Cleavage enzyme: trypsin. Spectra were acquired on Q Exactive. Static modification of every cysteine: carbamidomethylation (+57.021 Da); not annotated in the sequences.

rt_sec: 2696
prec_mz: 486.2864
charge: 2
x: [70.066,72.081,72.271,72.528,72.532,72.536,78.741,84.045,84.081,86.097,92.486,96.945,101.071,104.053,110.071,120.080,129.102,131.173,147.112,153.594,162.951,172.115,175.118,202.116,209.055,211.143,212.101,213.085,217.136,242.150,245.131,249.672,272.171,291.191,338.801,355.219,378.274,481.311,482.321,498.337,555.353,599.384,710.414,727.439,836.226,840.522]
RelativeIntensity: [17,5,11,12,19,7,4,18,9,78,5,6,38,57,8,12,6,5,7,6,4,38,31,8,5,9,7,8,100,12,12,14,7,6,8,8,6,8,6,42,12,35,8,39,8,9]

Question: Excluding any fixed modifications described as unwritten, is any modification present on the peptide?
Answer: No, none to report.

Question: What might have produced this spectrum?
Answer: {"MLQTPLIR": "very high"}

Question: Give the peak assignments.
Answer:
- 175.12: y1
- 498.34: y4
- 249.67: y4++
- 599.38: y5
- 727.44: y6
- 840.52: y7
- 245.13: b2
- 481.31: y4-NH3
- 291.19: y5-H2O++
- 710.41: y6-NH3
- 355.22: y6-H2O++
- 217.14: a2
- 211.14: int PL
- 242.15: int LQ
- 70.07: immonium P
- 84.05: immonium Q-NH3
- 86.10: immonium L/I
- 101.07: immonium Q
- 104.05: immonium M

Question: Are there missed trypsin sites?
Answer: Zero.

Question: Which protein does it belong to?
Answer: Aminomethyltransferase (gcvT, A0A0K2G6S5), residues 1 to 8.